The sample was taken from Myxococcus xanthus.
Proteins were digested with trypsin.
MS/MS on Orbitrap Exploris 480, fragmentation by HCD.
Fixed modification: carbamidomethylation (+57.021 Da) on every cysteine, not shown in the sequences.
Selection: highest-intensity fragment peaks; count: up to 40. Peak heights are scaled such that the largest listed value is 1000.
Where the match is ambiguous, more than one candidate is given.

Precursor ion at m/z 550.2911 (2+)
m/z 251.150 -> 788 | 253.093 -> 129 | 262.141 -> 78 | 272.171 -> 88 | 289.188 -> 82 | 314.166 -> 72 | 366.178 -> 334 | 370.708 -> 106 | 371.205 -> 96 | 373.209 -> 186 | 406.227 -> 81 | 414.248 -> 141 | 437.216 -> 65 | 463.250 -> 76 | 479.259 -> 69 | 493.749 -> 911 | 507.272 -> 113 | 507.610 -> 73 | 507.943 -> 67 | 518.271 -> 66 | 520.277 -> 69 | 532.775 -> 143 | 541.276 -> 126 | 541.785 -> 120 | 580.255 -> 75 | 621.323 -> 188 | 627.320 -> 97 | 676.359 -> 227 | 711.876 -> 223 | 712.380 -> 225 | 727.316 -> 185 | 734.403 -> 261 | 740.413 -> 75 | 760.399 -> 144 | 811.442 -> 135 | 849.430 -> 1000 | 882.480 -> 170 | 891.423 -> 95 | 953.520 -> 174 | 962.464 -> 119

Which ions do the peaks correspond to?
849.430 → y8
493.749 → y9++
251.150 → b2
366.178 → b3
734.403 → y7
621.323 → y6
373.209 → int LAST
253.093 → int HD
463.250 → y4
479.259 → b4
437.216 → int HDLA

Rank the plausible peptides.
LHDLASTQSK
Probability: 99%
Alternative assignments: none found
Probably co-isolated: RVDQQLAAAK, 2+, precursor 550.32. Ions: y3 289.188, b3 371.205, b5 627.320, b7 811.442, b8 882.480, b9 953.520